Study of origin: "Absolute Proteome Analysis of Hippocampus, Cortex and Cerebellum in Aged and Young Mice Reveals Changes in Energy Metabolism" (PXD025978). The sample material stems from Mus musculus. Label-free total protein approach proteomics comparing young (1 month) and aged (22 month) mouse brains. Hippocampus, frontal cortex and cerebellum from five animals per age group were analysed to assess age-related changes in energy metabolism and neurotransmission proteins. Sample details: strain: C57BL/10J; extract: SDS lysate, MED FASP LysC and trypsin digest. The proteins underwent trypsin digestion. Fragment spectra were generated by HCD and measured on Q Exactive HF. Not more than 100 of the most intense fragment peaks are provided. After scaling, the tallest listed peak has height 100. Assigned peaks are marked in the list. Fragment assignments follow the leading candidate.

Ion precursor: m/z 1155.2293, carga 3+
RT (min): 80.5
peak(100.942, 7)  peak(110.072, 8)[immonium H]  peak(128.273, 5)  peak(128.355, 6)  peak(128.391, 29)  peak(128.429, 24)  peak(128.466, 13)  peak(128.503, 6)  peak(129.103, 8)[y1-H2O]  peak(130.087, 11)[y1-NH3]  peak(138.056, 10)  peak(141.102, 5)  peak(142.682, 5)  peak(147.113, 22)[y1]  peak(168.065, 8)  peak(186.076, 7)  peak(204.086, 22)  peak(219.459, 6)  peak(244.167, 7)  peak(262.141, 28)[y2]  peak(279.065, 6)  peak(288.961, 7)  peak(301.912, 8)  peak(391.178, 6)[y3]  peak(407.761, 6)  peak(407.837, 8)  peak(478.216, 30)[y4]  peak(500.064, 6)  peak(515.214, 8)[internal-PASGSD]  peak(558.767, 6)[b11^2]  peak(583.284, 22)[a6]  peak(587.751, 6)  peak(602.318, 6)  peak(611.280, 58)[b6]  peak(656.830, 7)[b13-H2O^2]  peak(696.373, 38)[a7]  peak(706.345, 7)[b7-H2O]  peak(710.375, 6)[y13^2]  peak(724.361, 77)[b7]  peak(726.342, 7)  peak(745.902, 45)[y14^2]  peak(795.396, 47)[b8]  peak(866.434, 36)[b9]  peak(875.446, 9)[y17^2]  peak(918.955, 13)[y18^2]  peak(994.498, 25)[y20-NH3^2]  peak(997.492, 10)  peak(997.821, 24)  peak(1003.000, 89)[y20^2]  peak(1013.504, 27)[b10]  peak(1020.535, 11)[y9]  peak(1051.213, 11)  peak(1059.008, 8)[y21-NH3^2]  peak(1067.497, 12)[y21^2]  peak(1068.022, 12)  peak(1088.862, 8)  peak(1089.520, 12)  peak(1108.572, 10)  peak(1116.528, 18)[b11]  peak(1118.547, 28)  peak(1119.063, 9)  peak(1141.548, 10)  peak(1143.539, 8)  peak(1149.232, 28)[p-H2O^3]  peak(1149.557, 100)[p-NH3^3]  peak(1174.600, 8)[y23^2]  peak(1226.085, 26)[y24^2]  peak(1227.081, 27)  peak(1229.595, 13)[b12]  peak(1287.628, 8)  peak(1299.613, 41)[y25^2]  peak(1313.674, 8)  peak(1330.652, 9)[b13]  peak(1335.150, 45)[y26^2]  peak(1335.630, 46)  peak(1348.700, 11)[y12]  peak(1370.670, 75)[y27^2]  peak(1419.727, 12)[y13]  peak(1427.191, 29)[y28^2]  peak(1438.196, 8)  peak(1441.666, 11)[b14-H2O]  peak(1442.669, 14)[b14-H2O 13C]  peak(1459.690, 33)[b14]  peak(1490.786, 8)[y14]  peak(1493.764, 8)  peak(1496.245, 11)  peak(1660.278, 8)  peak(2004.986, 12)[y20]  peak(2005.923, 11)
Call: LSSGEHIAAFCLTEPASGSDAASIQTRATLSEDK (prob. 0.99)
Mods: none; Formula: C145H235N41O55S; Theoretical neutral mass: 3462.6573 Da; Mass error: +2.5 ppm; Bond coverage: 19 of 33; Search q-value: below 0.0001; Protein: Complex I assembly factor ACAD9, mitochondrial (Acad9, Q8JZN5); Position in protein: 173-206; Organism: Mus musculus; Measured neutral mass: 3462.666 Da; Residues whose order the peaks leave open: L1-H6, P15-A16, G18-D20, S23-Q25, T26-L30